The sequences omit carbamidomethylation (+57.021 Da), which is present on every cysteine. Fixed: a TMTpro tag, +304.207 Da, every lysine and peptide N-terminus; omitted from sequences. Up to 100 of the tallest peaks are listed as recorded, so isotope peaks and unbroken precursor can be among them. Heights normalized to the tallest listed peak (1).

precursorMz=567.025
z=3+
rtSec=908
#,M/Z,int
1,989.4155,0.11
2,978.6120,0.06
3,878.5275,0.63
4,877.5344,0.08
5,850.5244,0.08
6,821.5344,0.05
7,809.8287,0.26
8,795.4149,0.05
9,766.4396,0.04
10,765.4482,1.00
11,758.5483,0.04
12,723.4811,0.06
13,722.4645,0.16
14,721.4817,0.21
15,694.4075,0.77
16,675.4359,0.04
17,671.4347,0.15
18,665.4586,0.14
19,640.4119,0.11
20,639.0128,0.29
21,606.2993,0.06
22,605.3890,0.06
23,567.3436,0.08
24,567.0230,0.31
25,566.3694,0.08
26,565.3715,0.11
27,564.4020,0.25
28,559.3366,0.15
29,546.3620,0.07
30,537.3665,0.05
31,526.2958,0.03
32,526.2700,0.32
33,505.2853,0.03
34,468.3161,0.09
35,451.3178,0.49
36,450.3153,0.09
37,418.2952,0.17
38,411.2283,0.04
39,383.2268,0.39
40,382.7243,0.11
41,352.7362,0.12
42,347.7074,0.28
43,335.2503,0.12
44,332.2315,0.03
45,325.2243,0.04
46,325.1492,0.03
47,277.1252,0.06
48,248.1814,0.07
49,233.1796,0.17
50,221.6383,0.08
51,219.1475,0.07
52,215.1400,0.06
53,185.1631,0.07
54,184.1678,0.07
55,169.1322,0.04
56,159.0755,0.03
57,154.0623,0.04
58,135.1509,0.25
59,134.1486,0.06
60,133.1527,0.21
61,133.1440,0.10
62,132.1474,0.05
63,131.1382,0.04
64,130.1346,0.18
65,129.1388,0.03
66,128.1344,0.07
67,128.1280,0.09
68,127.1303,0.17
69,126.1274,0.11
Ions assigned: 451.3178 y1 +K, 564.4020 y2 +L, 665.4586 y3 +T, 722.4645 y4 +G, 821.5344 y5 +V, 418.2952 b1 +L, 565.3715 b2 +F, 694.4075 b3 +E, 765.4482 b4 +A, 878.5275 b5 +L, 352.7362 y4-H2O^2+, 559.3366 y8-NH3^2+, 537.3665 a2, 567.0230 p^3+, 159.0755 internal GT, 215.1400 internal TL, 126.1274 tag reporter, 127.1303 tag reporter, 128.1280 tag reporter, 128.1344 tag reporter, 129.1388 tag reporter, 130.1346 tag reporter, 131.1382 tag reporter, 132.1474 tag reporter, 133.1440 tag reporter, 133.1527 tag reporter, 134.1486 tag reporter, 135.1509 tag reporter, 566.3694 b2 isotope
Candidates, best first:
1) LFEALVGTLK [99%]
Mods: only the fixed ones; Chemical formula: C68[13C]14H137N13[15N]4O20; Calculated mass: 1698.0577 Da; Explained intensity: 59%; Bond coverage: 9 of 9; Precursor neutral mass: 1698.053 Da; Stretches of unproven order: none

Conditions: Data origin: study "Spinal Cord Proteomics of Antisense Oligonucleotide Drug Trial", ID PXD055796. Sample species: Homo sapiens. The sample was digested using trypsin. Setup: Orbitrap Astral, HCD.